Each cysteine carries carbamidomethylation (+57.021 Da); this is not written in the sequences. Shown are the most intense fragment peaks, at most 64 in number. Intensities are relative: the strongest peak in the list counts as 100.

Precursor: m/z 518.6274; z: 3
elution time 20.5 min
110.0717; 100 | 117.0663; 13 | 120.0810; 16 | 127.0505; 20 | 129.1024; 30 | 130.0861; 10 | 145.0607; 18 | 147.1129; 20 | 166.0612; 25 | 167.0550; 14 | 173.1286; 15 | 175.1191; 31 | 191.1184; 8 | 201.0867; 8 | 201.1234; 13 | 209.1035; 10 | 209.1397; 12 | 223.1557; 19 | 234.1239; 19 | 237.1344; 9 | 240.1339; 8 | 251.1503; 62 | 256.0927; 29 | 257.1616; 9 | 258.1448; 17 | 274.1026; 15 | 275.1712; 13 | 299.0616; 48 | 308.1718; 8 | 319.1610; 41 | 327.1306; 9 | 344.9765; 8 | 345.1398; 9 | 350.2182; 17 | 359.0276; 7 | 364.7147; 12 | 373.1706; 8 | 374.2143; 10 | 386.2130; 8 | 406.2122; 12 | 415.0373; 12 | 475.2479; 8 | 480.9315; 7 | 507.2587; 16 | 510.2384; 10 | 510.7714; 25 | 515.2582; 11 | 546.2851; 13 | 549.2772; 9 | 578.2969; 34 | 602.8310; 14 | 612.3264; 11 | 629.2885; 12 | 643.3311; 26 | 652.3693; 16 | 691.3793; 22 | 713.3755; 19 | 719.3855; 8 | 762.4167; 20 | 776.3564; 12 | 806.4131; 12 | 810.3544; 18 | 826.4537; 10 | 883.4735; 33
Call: LHVLAHGLTTHAQR
Match confidence: confident
Close rivals: -
Calculated mass: 1552.8586 Da
Mass error: +1.1 ppm
Intensity explained: 36%
Cleavages seen: 11 of 13
From protein: Co-chaperone DjlA N-terminal domain-containing protein (MXAN_5979, Q1CZQ9)
Position in protein: 215-228
Taxon: Myxococcus xanthus
Residues the ladder does not order: T10-H11, A12-Q13
Interpreted peaks:
110.0717	imm H
175.1191	y1
223.1557	a2
251.1503	b2
308.1718	int HGL
350.2182	b3
364.7147	b7^2
374.2143	y3
480.9315	y13^3
510.7714	y9^2
546.2851	y10^2
602.8310	y11^2
612.3264	y5
652.3693	y12^2
713.3755	y6
826.4537	y7
883.4735	y8

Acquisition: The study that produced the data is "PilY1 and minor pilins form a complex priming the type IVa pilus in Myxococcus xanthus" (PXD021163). The sample under study is from Myxococcus xanthus DK 1622. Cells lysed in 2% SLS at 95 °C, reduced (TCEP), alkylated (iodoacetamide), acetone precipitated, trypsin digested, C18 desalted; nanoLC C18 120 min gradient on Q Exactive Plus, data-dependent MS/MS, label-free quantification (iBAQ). Digestion was done with trypsin.